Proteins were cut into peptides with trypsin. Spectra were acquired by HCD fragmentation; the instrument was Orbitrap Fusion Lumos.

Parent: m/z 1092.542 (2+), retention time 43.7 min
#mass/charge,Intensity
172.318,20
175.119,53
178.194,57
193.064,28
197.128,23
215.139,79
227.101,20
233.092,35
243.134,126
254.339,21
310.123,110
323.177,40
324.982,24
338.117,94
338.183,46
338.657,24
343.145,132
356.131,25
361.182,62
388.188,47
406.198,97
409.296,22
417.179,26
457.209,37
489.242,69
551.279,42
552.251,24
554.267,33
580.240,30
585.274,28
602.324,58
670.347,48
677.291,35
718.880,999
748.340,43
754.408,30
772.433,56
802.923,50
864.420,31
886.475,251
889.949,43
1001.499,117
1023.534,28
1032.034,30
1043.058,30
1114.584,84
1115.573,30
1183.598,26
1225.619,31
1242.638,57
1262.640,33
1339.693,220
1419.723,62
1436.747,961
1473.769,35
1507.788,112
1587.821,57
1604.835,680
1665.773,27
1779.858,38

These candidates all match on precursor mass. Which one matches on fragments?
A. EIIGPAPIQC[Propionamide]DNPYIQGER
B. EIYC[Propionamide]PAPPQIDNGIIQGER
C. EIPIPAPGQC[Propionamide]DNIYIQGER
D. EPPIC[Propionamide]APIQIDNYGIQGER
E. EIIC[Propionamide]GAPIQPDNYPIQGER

Answer: B, EIYC[Propionamide]PAPPQIDNGIIQGER.

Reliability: 0.90
Matched peaks:
y1	175.119
a2	215.139
b2	243.134
internal YC[Propionamide]-CO	310.123
internal YC[Propionamide]	338.117
internal C[Propionamide]PA	343.145
y3	361.182
b3-H2O	388.188
b3	406.198
y4	489.242
internal PPQID	551.279
a4	552.251
b4	580.240
y5	602.324
y12^2	670.347
b5	677.291
y13^2	718.880
b6	748.340
y14^2	754.408
y7	772.433
y15^2	802.923
y8	886.475
y16^2	889.949
y9	1001.499
y10	1114.584
b10	1183.598
y11-NH3	1225.619
y11	1242.638
y12	1339.693
y13-NH3	1419.723
y13	1436.747
y14	1507.788
y15-NH3	1587.821
y15	1604.835